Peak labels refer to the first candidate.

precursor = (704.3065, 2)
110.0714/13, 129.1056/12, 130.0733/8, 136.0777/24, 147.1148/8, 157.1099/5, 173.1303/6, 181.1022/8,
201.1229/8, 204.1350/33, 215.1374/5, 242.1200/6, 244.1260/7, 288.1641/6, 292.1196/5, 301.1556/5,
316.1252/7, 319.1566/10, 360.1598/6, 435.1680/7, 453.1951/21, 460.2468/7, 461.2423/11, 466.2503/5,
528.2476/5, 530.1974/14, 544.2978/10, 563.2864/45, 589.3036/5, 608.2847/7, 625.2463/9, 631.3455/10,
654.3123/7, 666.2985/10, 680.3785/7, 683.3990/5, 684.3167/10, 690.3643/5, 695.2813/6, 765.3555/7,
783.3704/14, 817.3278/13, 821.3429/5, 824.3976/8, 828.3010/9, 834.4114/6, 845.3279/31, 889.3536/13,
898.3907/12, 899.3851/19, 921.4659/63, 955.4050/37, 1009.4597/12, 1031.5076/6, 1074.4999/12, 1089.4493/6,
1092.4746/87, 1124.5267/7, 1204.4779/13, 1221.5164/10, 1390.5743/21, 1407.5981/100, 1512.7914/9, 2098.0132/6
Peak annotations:
  147.1148 y1 +K
  204.1350 y2 +G
  319.1566 y3 +D
  563.2864 y5 +PF
  783.3704 y7 +GY
  898.3907 y8 +D
  955.4050 y9 +G
  1092.4746 y10 +H
  1221.5164 y11 +E
  316.1252 b2 +WE
  453.1951 b3 +H
  625.2463 b5 +GD
  845.3279 b7 +GY
  1089.4493 b9 +PF
  1204.4779 b10 +D
  301.1556 y3-H2O
  765.3555 y7-H2O
  817.3278 a7
  1407.5981 p
  360.1598 internal PFD
  110.0714 immonium H
  136.0777 immonium Y
Top candidate: WEHGDGYPFDGK
P(correct): 99%
Modified residues: none; Explained intensity: 56%; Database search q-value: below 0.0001; Protein: 72 kDa type IV collagenase (MMP2, P08253); Taxon: Homo sapiens; Residues whose order the peaks leave open: G6-Y7, P8-F9

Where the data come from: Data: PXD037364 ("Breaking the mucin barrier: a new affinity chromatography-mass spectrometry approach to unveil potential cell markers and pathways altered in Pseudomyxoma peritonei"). The study covers Homo sapiens and Trypanosoma cruzi cruzi. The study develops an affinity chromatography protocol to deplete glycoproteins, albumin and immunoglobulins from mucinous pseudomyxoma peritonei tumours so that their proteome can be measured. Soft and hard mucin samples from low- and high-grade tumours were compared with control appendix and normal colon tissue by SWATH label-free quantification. Protein digestion was performed with trypsin. Spectra from TripleTOF 6600.